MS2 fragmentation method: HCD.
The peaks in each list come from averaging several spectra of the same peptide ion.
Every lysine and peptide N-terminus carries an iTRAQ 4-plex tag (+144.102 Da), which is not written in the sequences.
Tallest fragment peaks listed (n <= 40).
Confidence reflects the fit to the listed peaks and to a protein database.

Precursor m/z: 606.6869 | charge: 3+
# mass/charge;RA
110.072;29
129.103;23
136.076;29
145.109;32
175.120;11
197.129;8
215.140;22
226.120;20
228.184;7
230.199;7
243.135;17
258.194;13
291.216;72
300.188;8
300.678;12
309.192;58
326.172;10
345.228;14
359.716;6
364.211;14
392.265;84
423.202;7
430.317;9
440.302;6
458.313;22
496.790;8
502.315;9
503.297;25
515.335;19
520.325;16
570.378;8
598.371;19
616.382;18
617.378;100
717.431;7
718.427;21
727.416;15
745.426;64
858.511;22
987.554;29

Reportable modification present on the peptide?
Nope.

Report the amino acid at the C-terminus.
That is lysine (K).

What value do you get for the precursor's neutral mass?
1817.039 Da, found by subtracting 1.00728 from the m/z and multiplying the difference by 3.

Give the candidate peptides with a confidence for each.
LSLGTELEITPQTK
Reliability: 99%

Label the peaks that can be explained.
mz,ion
617.378,y4
392.265,y2
291.216,y1
745.426,b6
309.192,y4²⁺
145.109,cleaved tag
987.554,b8
503.297,y3-NH3
858.511,b7
215.140,internal IT
458.313,b3
718.427,y5
226.120,internal PQ
515.335,b4
598.371,b5-H2O
616.382,b5
243.135,internal EL
520.325,y3
727.416,b6-H2O
345.228,b2
258.194,b1
300.678,y4-NH3²⁺
502.315,y3-H2O
430.317,a3
197.129,internal IT-H2O
300.188,y4-H2O²⁺
230.199,a1
717.431,a6
359.716,y5²⁺
440.302,b3-H2O

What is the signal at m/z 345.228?
The annotation at m/z 345.228 is b2, which stands for the first 2 residues (LS), charge 1+.